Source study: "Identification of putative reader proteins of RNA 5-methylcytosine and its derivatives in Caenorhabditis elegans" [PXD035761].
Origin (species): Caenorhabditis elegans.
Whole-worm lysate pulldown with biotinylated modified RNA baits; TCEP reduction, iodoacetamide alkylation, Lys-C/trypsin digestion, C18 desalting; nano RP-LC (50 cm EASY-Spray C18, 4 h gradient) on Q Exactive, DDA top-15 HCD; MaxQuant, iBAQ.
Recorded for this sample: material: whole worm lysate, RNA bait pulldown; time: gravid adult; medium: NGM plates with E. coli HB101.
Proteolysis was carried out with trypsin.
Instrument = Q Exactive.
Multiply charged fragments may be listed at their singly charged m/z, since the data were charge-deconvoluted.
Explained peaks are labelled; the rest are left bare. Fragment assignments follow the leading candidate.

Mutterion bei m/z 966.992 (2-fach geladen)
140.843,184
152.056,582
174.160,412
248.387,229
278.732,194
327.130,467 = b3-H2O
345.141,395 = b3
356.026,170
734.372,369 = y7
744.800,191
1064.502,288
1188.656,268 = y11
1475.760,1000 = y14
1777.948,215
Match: ESQISAEIDLLSTGNVEK
Estimated confidence: 60%
Other contenders: something unlisted 40%